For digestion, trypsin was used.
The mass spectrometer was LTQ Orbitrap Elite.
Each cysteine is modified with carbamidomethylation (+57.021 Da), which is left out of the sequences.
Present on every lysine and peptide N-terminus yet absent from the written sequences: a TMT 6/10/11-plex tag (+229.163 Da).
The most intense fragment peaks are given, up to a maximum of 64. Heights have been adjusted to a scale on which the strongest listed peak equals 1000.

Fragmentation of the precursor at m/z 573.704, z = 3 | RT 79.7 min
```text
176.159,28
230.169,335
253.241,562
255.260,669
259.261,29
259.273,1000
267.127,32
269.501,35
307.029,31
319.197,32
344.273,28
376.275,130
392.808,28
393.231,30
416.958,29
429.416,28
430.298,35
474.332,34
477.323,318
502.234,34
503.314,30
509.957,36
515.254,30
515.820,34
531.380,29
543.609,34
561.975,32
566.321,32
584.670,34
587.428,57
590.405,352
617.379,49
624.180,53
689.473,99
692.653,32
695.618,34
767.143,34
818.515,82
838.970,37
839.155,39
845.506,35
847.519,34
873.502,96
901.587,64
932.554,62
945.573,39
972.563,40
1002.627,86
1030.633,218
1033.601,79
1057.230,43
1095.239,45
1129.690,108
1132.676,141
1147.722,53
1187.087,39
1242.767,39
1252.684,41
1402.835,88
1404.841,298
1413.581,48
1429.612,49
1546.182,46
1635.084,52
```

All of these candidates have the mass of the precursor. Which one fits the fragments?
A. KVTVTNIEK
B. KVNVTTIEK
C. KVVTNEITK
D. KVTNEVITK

KVTNEVITK, labeled D. Ion types: b and y; matched: 5 for A, 4 for B, 8 for C and 14 for D.

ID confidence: almost certain
Peak labels: y3 = 590.405, intact tag = 230.169, y2 = 477.323, b5 = 1030.633, y8 = 1132.676, y1 = 376.275, b6 = 1129.690, y4 = 689.473, a5 = 1002.627, y5 = 818.515, y7 = 1033.601, b4 = 901.587, y6 = 932.554, b1 = 587.428, b7 = 1242.767, b5^2 = 515.820